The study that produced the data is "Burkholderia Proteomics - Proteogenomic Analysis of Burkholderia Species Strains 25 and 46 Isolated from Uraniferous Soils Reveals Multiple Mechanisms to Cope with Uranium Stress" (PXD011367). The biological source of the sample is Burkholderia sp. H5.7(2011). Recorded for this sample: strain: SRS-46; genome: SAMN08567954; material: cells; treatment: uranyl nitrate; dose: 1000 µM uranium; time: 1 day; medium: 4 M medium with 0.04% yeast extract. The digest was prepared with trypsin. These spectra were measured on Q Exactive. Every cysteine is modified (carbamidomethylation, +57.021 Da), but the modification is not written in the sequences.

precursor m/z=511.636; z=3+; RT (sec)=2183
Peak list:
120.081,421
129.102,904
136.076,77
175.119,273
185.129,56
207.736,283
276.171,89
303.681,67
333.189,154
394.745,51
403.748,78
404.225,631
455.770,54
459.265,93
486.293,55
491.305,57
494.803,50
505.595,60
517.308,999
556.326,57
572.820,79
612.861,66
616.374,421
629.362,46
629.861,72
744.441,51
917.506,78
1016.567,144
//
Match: FKLKGQSQVLATGR
Est. probability: 0.99
Calculated monoisotopic mass: 1531.8835 Da; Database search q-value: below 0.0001; Measured neutral mass: 1531.886 Da; Stretches of unproven order: F1-K2, G5-S7, T12-G13
Interpreted peaks: y1 (175.119); y3 (333.189); y4 (404.225); y5 (517.308); y6 (616.374); y7 (744.441); y10 (1016.567); y11++ (572.820); y12++ (629.362); b2 (276.171); b8 (917.506); b8++ (459.265); b10-H2O++ (556.326); int LA (185.129); imm(F) (120.081)